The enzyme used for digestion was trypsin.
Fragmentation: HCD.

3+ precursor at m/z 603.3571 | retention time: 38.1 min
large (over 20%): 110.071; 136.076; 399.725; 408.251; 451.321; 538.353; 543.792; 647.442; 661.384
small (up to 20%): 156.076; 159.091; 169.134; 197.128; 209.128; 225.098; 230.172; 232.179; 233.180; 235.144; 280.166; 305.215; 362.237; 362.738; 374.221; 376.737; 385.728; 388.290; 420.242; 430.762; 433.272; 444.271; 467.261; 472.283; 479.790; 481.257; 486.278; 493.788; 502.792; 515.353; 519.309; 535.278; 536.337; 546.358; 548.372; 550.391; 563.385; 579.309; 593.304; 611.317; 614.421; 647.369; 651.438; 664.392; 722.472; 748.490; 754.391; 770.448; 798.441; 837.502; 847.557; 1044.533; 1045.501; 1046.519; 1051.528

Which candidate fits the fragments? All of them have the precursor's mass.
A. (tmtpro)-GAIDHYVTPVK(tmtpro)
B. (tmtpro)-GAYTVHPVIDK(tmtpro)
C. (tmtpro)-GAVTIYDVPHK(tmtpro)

Option A, (tmtpro)-GAIDHYVTPVK(tmtpro).

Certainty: secure
Peak annotations:
m/z 110.071: immonium H
m/z 136.076: immonium Y
m/z 169.134: internal-PV-CO
m/z 197.128: internal-PV
m/z 305.215: intact tag
m/z 362.237: b1
m/z 399.725: b5++
m/z 433.272: b2
m/z 451.321: y1
m/z 481.257: b6++
m/z 546.358: b3
m/z 550.391: y2
m/z 647.442: y3
m/z 661.384: b4
m/z 748.490: y4
m/z 770.448: a5
m/z 798.441: b5
m/z 847.557: y5